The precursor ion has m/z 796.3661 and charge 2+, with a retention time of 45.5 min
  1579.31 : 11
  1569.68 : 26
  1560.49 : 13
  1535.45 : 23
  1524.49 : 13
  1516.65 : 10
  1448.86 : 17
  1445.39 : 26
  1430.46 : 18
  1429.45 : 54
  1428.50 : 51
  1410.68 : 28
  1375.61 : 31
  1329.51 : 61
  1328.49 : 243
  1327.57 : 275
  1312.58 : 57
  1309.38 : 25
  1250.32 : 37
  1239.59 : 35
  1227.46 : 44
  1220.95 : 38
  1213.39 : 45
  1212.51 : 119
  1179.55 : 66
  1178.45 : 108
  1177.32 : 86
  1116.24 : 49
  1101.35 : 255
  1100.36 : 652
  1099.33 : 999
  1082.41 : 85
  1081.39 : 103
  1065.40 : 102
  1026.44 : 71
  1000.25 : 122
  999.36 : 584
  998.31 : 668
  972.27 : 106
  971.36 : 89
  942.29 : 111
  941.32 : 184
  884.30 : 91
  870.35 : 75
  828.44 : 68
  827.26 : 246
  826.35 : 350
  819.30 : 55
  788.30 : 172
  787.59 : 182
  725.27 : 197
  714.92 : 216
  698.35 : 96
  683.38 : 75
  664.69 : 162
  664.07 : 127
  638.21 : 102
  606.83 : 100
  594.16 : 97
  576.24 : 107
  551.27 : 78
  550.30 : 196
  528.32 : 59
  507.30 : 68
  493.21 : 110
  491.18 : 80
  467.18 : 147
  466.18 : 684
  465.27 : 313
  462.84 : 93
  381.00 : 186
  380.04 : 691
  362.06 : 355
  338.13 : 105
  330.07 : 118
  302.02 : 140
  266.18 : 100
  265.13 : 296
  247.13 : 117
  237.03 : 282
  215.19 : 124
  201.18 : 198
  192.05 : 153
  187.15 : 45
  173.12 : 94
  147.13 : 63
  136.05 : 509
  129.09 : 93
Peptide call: YTDITGDTSGDYRK (99%)
Monoisotopic mass: 1590.7162 Da
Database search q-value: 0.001
From protein: Annexin (anxa11.S, Q641H0)
Location: 479-492
Specificity: one end was not made by the enzyme
Order not fixed by the main ion series: G10-D11, Y12-R13
What each peak is: y1 147.13, y3 466.18, y5 638.21, y6 725.27, y7 826.35, y8 941.32, y9 998.31, y10 1099.33, y10(2+) 550.30, y11 1212.51, y11(2+) 606.83, y12 1327.57, y12(2+) 664.69, y13(2+) 714.92, b2 265.13, b3 380.04, b4 493.21, b5 594.16, b13 1445.39, y1-18 129.09, y10-18 1081.39, y12-18 1309.38, y13-18 1410.68, b3-18 362.06, b5-18 576.24, a2 237.03, parent-18(2+) 787.59, parent-17(2+) 788.30, b3 iso1 381.00, y3 iso1 467.18, y8 iso1 942.29, y10 iso1 1100.36, y11 iso1 1213.39, y12 iso1 1328.49

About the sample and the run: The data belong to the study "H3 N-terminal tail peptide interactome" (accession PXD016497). The specimen is from Xenopus laevis. The protease used was trypsin. Measured on Orbitrap Fusion (HCD). MS2 resolution: low (0.5 m/z tolerance).